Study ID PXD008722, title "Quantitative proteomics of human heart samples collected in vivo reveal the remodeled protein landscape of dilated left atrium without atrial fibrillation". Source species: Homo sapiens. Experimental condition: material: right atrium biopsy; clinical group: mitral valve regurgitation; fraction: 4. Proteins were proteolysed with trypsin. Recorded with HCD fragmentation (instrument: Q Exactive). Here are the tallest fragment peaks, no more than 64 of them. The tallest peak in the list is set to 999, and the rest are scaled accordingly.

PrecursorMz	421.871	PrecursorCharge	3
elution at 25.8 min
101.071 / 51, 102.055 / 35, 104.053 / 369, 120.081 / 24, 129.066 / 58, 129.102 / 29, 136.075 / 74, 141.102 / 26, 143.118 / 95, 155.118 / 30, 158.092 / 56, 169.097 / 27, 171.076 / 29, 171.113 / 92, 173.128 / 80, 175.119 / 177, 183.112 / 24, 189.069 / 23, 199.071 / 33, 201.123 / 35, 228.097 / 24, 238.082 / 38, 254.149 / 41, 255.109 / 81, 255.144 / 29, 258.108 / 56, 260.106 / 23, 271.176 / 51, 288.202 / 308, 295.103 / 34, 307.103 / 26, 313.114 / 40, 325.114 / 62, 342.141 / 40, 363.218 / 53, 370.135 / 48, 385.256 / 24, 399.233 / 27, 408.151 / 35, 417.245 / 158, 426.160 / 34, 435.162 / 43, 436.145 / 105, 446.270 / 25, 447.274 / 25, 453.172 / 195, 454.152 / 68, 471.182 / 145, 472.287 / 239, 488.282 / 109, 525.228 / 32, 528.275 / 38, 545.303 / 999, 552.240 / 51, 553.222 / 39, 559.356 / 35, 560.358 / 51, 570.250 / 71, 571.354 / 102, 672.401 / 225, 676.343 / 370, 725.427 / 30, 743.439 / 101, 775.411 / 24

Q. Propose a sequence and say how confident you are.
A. ESNGTVMGAELR
How sure: very high, 99%

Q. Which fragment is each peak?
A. y1 = 175.119, y2 = 288.202, y3 = 417.245, y4 = 488.282, y5 = 545.303, y6 = 676.343, y7 = 775.411, y1-17 = 158.092, y2-17 = 271.176, y3-18 = 399.233, y5-17 = 528.275, b2-18 = 199.071, b3-18 = 313.114, b4-18 = 370.135, b5-18 = 471.182, b6-18 = 570.250, a1 = 102.055, GA-28 internal = 101.071, GA internal = 129.066, TV-28 internal = 173.128, TV-18 internal = 183.112, MG internal = 189.069, TV internal = 201.123, GAE internal = 258.108, MGA internal = 260.106, imm(M) = 104.053

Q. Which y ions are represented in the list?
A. y1, y2, y3, y4, y5, y6 and y7.

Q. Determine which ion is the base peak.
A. At m/z 545.303: y5, corresponding to the last 5 residues (GAELR), charge 1+.